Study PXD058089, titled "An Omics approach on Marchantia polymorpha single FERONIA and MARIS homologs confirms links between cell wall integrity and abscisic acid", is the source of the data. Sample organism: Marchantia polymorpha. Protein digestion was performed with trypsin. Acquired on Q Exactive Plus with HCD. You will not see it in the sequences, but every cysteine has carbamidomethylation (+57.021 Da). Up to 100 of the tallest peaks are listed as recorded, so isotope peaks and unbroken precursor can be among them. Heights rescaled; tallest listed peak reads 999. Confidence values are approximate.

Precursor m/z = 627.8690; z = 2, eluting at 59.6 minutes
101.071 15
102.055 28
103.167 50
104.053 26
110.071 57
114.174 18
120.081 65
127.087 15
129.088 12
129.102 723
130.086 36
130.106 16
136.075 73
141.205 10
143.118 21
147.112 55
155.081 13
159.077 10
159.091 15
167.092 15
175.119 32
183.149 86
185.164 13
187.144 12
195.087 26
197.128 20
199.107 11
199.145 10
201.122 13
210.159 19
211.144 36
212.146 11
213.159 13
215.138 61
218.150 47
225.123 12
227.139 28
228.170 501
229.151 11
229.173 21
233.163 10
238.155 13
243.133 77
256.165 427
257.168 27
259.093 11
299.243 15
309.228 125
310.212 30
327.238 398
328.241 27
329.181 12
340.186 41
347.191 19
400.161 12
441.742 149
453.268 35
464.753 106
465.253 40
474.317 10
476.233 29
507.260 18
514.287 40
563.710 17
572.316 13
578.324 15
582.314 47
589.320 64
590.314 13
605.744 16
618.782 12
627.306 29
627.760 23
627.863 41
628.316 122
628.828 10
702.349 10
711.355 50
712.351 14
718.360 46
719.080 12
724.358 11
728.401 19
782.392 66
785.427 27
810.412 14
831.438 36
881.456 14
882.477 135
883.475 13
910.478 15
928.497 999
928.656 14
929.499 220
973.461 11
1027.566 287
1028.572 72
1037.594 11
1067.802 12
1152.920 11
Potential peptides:
  VKVPLELEEAK - 0.99
PTMs: none
Formula: C57H99N13O18
Precursor mass error: +0.3 ppm
Explained intensity: 69%
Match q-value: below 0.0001
Labelled peaks:
102.055,E immonium
129.102,y1-H2O+
130.086,y1-NH3+
130.106,y1-H2O+ iso1
147.112,y1+
197.128,internal VP
201.122,y2-NH3+
210.159,b2-H2O+
211.144,b2-NH3+
212.146,b2-NH3+ iso1
215.138,internal LE-CO
218.150,y2+
225.123,internal LE-H2O
228.170,b2+
229.173,b2+ iso1
243.133,internal LE
259.093,internal EE
299.243,a3+
309.228,b3-H2O+
310.212,b3-NH3+
327.238,b3+
328.241,b3+ iso1
329.181,y3-H2O+
340.186,internal PLE
347.191,y3+
453.268,internal PLEL
464.753,y8++
465.253,y8++ iso1
476.233,y4+
514.287,y9++
582.314,internal PLELE
589.320,y5+
627.863,prec++
711.355,internal PLELEE
718.360,y6+
831.438,y7+
910.478,y8-H2O+
928.497,y8+
929.499,y8+ iso1
1027.566,y9+
1028.572,y9+ iso1
1037.594,b9+